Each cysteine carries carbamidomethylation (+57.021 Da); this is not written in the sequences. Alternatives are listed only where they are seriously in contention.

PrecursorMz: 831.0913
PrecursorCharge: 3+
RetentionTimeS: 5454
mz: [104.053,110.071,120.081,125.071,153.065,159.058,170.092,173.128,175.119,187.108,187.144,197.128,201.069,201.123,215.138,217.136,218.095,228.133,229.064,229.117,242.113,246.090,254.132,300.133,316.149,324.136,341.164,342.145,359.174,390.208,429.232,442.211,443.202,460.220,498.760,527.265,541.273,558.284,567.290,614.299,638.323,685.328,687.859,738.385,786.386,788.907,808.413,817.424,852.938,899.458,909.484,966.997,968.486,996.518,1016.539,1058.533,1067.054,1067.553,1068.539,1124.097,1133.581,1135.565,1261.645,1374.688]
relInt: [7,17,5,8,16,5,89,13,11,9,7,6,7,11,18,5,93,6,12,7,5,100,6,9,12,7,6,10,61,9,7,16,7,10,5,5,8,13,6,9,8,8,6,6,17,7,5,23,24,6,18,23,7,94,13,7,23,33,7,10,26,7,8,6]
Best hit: NMITVDLAGTTLQHPITASHGASR (confidence 0.99)
Modified residues: none | Formula: C105H175N33O35S | Error: -5.1 ppm | Share of listed intensity explained: 79% | Measured neutral mass: 2490.252 Da
Matched peaks:
246.090  b2
996.518  y10
218.095  a2
359.174  b3
1067.553  y21²⁺ isotope
1133.581  y11
852.938  y17²⁺
817.424  y16²⁺
1067.054  y21²⁺
966.997  y19²⁺
215.138  IT internal
909.484  y18²⁺
786.386  y8
110.071  immonium H
442.211  b4-H2O
1016.539  y20²⁺
173.128  TV-CO internal
558.284  y11-H2O²⁺
316.149  TVD internal
229.064  b2-NH3
175.119  y1
201.123  TV internal
460.220  b4
342.145  b3-NH3
390.208  y4
614.299  y6
1261.645  y12
541.273  b5-H2O
685.328  y7
429.232  ITVD internal
104.053  immonium M
788.907  y15²⁺
443.202  b4-NH3
1058.533  y21-NH3²⁺
187.144  IT-CO internal
229.117  DL internal
341.164  b3-H2O
899.458  y9
197.128  IT-H2O internal
687.859  y13²⁺
738.385  y14²⁺
567.290  y11²⁺
527.265  y5
808.413  y16-H2O²⁺
498.760  y10²⁺

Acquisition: Digestion enzyme: trypsin. Acquired on Q Exactive with HCD.